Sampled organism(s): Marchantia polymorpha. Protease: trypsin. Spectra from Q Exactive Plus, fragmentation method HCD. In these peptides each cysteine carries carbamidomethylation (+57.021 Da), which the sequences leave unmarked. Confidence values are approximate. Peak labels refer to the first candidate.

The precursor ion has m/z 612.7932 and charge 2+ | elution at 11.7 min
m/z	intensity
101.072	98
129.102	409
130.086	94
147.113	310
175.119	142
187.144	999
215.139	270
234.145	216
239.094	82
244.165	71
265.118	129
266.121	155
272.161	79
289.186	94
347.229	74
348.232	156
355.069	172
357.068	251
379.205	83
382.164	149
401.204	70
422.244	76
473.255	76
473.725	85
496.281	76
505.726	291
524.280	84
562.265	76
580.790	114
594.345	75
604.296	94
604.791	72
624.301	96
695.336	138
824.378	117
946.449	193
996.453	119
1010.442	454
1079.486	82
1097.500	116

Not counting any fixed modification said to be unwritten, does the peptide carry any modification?
Yes. Modification(s): oxidation on M10.

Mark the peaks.
y1 +K = 147.113, y3 +KM[Oxidation] = 422.244, y5 +SD = 624.301, y6 +A = 695.336, y7 +E = 824.378, y9 +GE = 1010.442, y9^2+ = 505.726, y10^2+ +L = 562.265, b2 +TL = 215.139, b3 +G = 272.161, b4 +E = 401.204, y1-18 = 129.102, y1-17 = 130.086, y9-64 = 946.449, y9-64^2+ = 473.725, a2 = 187.144, a3 = 244.165, prec-64^2+ = 580.790

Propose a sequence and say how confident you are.
TLGEEASDKM[Oxidation]K
Confidence in the match: very strong

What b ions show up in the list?
b2, b3 and b4.

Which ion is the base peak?
At m/z 187.144: a2, corresponding to the first 2 residues (TL), charge 1+, minus CO.

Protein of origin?
NAD-dependent epimerase/dehydratase domain-containing protein (AXG93_369s1400, A0A176VVE5), residues 123 to 133; it is shared, with other genes numbering 1.